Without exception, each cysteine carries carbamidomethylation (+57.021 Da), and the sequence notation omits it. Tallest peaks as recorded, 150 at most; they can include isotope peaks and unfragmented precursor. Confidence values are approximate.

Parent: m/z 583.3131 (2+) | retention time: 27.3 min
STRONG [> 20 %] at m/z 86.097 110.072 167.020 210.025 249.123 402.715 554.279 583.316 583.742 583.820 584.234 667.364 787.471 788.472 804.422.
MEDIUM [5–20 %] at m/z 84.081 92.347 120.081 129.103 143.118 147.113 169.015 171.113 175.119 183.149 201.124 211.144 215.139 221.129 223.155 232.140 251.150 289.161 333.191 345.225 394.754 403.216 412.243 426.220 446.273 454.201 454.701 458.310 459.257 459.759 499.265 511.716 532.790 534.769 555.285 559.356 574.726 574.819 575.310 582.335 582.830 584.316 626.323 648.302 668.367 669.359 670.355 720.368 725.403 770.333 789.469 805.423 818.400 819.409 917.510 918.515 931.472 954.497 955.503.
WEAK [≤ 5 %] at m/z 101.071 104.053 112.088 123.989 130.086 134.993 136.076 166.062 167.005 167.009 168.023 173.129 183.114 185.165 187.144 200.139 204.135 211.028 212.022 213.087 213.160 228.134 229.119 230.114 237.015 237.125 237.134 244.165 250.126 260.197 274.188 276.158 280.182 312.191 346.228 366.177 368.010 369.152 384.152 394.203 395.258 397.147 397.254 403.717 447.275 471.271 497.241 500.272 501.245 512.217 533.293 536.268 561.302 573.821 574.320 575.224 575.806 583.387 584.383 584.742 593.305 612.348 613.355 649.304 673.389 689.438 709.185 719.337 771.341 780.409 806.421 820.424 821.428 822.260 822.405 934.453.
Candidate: TFIHLQHNR
Probability correct: 0.99
Other possibilities: none
Modifications: none; Elemental formula: C52H80N18O13; Error: -3.1 ppm; Matched intensity: 40%; Bond coverage: 8 of 8; Protein: Lumican (LUM, P51884); Location: 162-170; Order not shown by the fragments: none
Peak assignments:
  86.10 L/I immonium
  101.07 Q immonium
  110.07 H immonium
  112.09 R-17 immonium
  120.08 F immonium
  175.12 y1
  221.13 a2
  249.12 b2
  250.13 b2+i
  289.16 y2
  394.20 y6-17(2+)
  402.72 y6(2+)
  403.22 y6(2+)+i
  403.72 y6(2+)+2i
  426.22 y3
  459.26 y7(2+)
  459.76 y7(2+)+i
  471.27 a4
  499.27 b4
  500.27 b4+i
  532.79 y8(2+)
  533.29 y8(2+)+i
  536.27 y4-18
  554.28 y4
  555.29 y4+i
  583.32 prec(2+)
  583.82 prec(2+)+i
  584.32 prec(2+)+2i
  612.35 b5
  613.36 b5+i
  667.36 y5
  668.37 y5+i
  804.42 y6
  805.42 y6+i
  806.42 y6+2i
  917.51 y7
  918.52 y7+i

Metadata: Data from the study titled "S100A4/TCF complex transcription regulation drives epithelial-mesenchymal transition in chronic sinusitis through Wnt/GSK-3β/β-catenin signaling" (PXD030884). Taxonomy: Homo sapiens. The sample: material: nasal mucosa tissue; clinical group: chronic rhinosinusitis. The enzyme used for digestion was trypsin. Mass spectrometer Q Exactive HF, fragmentation HCD.